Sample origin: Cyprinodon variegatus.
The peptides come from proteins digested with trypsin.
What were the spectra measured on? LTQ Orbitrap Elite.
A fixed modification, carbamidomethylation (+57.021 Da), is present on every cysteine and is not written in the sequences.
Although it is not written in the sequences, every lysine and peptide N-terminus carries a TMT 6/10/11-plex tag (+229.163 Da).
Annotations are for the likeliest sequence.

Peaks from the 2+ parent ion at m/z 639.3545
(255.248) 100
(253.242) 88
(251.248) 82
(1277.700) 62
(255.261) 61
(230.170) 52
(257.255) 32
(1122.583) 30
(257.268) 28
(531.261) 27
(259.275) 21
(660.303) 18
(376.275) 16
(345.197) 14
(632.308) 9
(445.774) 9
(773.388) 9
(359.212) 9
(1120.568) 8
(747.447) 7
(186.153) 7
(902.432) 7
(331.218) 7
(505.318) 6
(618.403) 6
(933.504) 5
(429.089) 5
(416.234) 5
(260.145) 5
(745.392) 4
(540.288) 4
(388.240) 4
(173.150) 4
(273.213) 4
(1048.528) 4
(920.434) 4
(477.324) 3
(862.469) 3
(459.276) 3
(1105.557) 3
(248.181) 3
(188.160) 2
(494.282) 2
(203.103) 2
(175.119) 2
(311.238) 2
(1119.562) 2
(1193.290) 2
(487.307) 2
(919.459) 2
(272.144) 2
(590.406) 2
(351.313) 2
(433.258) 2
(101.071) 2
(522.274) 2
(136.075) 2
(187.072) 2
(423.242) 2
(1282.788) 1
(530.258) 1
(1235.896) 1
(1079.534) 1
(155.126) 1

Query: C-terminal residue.
K = lysine.

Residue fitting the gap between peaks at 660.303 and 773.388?
Here the gap is 113.085, a match for leucine or isoleucine (L/I) with its residue mass of 113.084.

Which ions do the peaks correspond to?
376.275 [y1 +K]; 505.318 [y2 +E]; 618.403 [y3 +L]; 747.447 [y4 +E]; 862.469 [y5 +D]; 933.504 [y6 +A]; 345.197 [b1 +D]; 416.234 [b2 +A]; 531.261 [b3 +D]; 660.303 [b4 +E]; 773.388 [b5 +L]; 902.432 [b6 +E]; 487.307 [y2-H2O]; 388.240 [a2]; 632.308 [a4]; 745.392 [a5]; 1277.700 [p]; 230.170 [tag ion]

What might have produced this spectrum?
1) DADELEK | 0.98

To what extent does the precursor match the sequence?
Calculated m/z: 639.3531; error: +2.2 ppm.

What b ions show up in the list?
b1, b2, b3, b4, b5 and b6.